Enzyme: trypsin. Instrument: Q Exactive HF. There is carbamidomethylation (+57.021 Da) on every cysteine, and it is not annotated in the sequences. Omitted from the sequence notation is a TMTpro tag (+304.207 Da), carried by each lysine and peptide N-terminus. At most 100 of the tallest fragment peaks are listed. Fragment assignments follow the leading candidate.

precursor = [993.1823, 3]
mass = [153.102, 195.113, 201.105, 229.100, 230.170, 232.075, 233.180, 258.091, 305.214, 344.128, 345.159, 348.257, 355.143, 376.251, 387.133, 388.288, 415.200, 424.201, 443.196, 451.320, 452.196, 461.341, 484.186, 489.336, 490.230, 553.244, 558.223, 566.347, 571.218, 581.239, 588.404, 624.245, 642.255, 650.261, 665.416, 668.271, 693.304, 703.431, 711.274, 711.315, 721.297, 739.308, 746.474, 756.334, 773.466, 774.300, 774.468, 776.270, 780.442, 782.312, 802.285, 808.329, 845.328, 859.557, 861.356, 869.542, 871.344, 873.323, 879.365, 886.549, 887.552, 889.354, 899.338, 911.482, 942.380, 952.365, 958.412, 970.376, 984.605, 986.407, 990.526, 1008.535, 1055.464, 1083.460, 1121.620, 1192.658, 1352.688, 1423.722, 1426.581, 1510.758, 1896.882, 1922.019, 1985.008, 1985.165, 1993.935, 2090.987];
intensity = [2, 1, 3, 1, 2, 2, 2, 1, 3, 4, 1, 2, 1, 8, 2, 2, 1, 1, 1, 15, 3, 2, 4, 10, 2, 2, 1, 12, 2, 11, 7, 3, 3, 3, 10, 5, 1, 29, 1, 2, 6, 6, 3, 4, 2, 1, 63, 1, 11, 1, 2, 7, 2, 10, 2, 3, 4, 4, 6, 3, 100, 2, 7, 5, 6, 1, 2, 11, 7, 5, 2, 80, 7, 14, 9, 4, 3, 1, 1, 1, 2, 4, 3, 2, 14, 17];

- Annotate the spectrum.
  195.113 = internal PP, 201.105 = internal PM-CO, 229.100 = internal PM, 232.075 = internal AC, 258.091 = internal PC, 305.214 = tag ion, 344.128 = internal PMD, 345.159 = internal CAL, 348.257 = a1, 355.143 = internal PPC, 376.251 = b1, 387.133 = internal PCE, 443.196 = internal PMDV, 451.320 = y1, 452.196 = internal PPPC, 461.341 = a2, 484.186 = internal PPCE, 489.336 = b2, 558.223 = internal PMDVD, 566.347 = y2, 571.218 = internal PPCES, 581.239 = internal PPPCE, 588.404 = b3, 642.255 = internal PPCESA, 665.416 = y3, 668.271 = internal PPPCES, 703.431 = b4, 746.474 = a5, 774.468 = b5, 780.442 = y4, 859.557 = a6, 869.542 = b6-H2O, 887.552 = b6, 911.482 = y5, 984.605 = b7, 990.526 = y6-H2O, 1008.535 = y6, 1121.620 = y7, 1192.658 = y8, 1352.688 = y9, 1423.722 = y10, 1510.758 = y11, 1896.882 = y14, 1993.935 = y15, 2090.987 = y16

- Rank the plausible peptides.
  AIVDALPPPCESACALPMDVDK [almost certain]

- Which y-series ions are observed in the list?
  y1, y2, y3, y4, y5, y6, y7, y8, y9, y10, y11, y14, y15 and y16.

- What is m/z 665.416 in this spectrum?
  The identity of the m/z 665.416 peak is y3: the last 3 residues (VDK), charge 1+.